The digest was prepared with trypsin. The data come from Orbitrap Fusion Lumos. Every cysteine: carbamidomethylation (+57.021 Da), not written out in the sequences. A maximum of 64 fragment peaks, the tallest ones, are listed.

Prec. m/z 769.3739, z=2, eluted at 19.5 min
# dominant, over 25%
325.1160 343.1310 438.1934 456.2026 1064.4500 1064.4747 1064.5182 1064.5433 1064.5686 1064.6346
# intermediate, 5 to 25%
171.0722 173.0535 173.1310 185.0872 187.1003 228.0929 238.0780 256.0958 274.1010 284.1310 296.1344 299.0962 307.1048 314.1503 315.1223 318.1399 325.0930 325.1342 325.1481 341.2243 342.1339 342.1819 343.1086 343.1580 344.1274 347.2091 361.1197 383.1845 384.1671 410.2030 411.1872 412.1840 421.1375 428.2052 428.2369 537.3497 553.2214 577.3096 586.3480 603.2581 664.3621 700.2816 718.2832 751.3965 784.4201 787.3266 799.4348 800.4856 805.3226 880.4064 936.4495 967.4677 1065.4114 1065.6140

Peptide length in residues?
Peptide length = 15 residues.

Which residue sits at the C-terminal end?
K, lysine.

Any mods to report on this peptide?
No.

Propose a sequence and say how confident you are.
DGTSIPSESSTESLK
Certainty: confident, 99%

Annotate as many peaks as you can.
| m/z | ion |
|---|---|
| 173.05 | b2 |
| 256.10 | b3-H2O |
| 274.10 | b3 |
| 343.13 | b4-H2O |
| 361.12 | b4 |
| 456.20 | b5-H2O |
| 577.31 | y5 |
| 664.36 | y6 |
| 751.40 | y7 |
| 787.33 | b8 |
| 880.41 | y8 |
| 967.47 | y9 |
| 1064.52 | y10 |

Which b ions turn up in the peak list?
b2, b3, b4 and b8.

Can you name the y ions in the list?
y5, y6, y7, y8, y9 and y10.